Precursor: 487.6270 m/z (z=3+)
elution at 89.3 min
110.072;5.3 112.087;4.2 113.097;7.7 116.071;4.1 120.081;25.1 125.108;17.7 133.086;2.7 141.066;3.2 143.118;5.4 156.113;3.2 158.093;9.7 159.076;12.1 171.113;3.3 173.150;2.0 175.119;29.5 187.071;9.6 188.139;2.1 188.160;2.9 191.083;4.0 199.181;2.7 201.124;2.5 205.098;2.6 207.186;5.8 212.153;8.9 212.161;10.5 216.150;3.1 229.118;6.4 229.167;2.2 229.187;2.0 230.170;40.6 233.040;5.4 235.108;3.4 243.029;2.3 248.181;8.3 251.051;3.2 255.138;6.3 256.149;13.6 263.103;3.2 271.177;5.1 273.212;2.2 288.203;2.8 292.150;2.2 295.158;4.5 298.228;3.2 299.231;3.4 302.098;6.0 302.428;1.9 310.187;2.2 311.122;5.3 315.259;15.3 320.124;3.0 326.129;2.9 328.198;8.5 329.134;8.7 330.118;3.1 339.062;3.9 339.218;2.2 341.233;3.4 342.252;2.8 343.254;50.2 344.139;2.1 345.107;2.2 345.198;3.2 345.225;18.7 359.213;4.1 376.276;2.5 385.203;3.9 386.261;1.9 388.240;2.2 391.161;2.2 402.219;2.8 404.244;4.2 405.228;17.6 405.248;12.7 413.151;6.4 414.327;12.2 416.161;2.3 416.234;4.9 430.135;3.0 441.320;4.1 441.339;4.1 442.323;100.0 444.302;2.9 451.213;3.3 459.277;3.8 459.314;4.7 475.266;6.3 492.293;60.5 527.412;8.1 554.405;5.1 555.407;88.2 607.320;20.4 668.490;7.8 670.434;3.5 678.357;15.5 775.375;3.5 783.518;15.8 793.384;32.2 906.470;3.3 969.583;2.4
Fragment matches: 112.09 is immonium R-NH3; 120.08 is immonium F; 143.12 is internal GL-CO; 158.09 is y1-NH3; 159.08 is internal DA-CO; 171.11 is internal GL; 175.12 is y1; 187.07 is internal DA; 201.12 is internal ID-CO; 205.10 is internal FG; 229.12 is internal ID; 230.17 is intact tag; 235.11 is internal DF-CO; 263.10 is internal DF; 271.18 is y2-NH3; 288.20 is y2; 295.16 is y5-H2O(2+); 302.10 is internal DAD; 315.26 is a1; 320.12 is internal DFG; 328.20 is y3-NH3; 343.25 is b1; 345.23 is y3; 391.16 is internal ADFG; 414.33 is a2; 442.32 is b2; 475.27 is y4-NH3; 492.29 is y4; 527.41 is a3; 555.41 is b3; 607.32 is y5; 668.49 is b4; 678.36 is y6; 775.38 is y7-H2O; 783.52 is b5; 793.38 is y7; 906.47 is y8; 969.58 is b7
Interpretation: (tmt)-LVLIDADFGLR
Confidence: 99%
Not ruled out: none in contention
Modifications: a TMT 6/10/11-plex tag on the N-terminus
Chemical formula: C65[13C]4H114N15[15N]O18
Intensity explained: 70%
Bonds covered: 10 of 10
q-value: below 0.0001
From protein: Septum site-determining protein MinD (Synpcc7942_0896, Q31PU3)
Position in protein: 34-44
Observed mass: 1459.859 Da
Order not fixed by the main ion series: none

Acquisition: Origin (species): Synechococcus elongatus PCC 7942 = FACHB-805. Acetone precipitation, TFE-assisted reduction/alkylation, trypsin/LysC digestion, C18 StageTip cleanup, TMT labelling and pooling; nanoLC C18 125-min gradient on Q Exactive HF-X, top-15 HCD DDA. Conditions of this sample: strain: PCC 7942; method: TMT labelling, nanoLC-MS/MS Q Exactive HF-X, HCD DDA; mixed conditions: uninduced, 2 h induced, 4 h induced degron system (3 replicates each). Proteins were cut into peptides with trypsin.